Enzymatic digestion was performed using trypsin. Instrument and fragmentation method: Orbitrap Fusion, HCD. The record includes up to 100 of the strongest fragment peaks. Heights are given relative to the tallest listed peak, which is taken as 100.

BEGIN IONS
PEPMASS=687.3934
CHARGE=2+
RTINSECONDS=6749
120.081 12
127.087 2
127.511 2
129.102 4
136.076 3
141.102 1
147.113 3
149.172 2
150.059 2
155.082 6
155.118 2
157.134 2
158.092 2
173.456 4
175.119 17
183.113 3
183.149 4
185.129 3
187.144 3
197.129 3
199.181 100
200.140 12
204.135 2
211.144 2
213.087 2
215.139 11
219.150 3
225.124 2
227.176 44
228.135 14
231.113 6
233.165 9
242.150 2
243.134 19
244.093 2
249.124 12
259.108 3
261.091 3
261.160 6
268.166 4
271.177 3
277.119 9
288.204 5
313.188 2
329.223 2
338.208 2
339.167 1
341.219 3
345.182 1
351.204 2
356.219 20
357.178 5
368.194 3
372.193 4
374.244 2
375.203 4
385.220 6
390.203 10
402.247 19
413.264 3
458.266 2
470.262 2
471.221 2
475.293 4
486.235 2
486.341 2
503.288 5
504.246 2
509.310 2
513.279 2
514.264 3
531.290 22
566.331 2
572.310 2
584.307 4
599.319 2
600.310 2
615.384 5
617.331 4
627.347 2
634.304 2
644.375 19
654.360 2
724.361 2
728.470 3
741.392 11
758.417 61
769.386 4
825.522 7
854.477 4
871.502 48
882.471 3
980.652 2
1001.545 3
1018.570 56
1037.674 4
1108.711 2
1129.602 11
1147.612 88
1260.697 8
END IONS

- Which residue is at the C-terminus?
  Arginine (R)

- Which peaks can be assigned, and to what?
  175.119 (y1); 288.204 (y2); 402.247 (y3); 531.290 (y4); 644.375 (y5); 758.417 (y6); 871.502 (y7); 1018.570 (y8); 1147.612 (y9); 1260.697 (y10); 227.176 (b2); 356.219 (b3); 503.288 (b4); 158.092 (y1-NH3); 271.177 (y2-NH3); 385.220 (y3-NH3); 513.279 (y4-H2O); 514.264 (y4-NH3); 627.347 (y5-NH3); 741.392 (y6-NH3); 854.477 (y7-NH3); 1001.545 (y8-NH3); 1129.602 (y9-H2O); 338.208 (b3-H2O); 199.181 (a2); 475.293 (a4); 200.140 (int LN-CO); 215.139 (int IE-CO); 225.124 (int IE-H2O); 228.135 (int LN); 233.165 (int FL-CO); 243.134 (int IE); 244.093 (int EN); 249.124 (int EF-CO); 259.108 (int EF-H2O); 261.160 (int FL); 277.119 (int EF); 339.167 (int NLE-H2O); 341.219 (int LNL); 357.178 (int NLE); 372.193 (int IEF-H2O); 375.203 (int FLN); 390.203 (int IEF); 470.262 (int LNLE); 471.221 (int NLEN); 504.246 (int EFLN); 120.081 (imm F)

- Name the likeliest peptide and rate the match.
  1. IIEFLNLENIR (99%)

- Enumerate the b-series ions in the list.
  b2, b3 and b4.

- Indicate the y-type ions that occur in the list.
  y1, y2, y3, y4, y5, y6, y7, y8, y9 and y10.